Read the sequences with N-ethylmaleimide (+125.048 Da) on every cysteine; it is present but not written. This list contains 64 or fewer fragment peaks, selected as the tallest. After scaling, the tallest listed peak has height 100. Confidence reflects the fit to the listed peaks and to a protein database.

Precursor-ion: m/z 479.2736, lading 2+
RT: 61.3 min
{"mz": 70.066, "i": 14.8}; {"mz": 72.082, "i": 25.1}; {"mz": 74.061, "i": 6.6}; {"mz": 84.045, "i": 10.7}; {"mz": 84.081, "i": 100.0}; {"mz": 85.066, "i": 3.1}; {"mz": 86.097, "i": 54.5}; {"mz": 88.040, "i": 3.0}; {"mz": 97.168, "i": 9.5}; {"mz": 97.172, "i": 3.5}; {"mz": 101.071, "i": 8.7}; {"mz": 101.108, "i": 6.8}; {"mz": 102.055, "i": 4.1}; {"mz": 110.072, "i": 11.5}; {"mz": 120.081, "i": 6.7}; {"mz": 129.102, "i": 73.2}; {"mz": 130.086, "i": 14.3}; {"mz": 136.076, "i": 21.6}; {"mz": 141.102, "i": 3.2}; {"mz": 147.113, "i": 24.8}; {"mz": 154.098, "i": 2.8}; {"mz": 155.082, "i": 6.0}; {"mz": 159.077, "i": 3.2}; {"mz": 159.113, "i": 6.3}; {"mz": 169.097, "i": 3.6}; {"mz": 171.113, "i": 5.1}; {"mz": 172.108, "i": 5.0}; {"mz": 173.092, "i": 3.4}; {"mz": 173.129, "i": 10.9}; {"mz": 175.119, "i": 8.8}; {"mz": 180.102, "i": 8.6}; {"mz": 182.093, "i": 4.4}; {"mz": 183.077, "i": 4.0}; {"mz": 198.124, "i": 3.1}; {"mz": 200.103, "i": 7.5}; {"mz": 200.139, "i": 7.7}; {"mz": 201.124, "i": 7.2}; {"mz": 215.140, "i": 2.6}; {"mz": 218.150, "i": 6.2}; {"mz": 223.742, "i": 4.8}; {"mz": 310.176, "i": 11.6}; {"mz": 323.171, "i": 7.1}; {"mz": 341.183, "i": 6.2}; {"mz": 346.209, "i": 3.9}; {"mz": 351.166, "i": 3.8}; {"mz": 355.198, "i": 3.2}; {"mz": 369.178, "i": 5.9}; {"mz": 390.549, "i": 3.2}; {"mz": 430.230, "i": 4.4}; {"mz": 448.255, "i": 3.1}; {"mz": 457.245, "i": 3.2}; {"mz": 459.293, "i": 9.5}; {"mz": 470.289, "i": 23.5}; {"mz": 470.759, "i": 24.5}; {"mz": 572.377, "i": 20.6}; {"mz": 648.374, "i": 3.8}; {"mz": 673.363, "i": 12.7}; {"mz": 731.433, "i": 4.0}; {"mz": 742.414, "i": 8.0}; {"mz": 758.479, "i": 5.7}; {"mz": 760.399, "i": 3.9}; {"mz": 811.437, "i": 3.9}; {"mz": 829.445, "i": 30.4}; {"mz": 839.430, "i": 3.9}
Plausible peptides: {"KSATLFYK": "confident, 99%"}
Backbone bonds with an ion: 5 of 7; Order not fixed by the main ion series: A3-L5
Marked peaks: 74.061 immonium T | 84.081 immonium K-NH3 | 86.097 immonium L/I | 101.108 a1 | 120.081 immonium F | 129.102 y1-H2O | 130.086 y1-NH3 | 136.076 immonium Y | 147.113 y1 | 198.124 b2-H2O | 310.176 y2 | 457.245 y3 | 470.759 precursor-NH3²⁺ | 648.374 b6 | 742.414 y6 | 811.437 b7 | 829.445 y7
Probably mixed in: QASVIIQAK/2 at m/z 479.29, with 200.103 b2 | 218.150 y2 | 346.209 y3 | 459.293 y4 | 572.377 y5 | 758.479 y7

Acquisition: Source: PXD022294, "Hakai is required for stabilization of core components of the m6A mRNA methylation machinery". Material from Drosophila melanogaster was analysed. The sample: strain: S2R+; material: cells; genotype: control knockdown (lacZ dsRNA). The digest was prepared with trypsin. Instrument: Q Exactive Plus, HCD.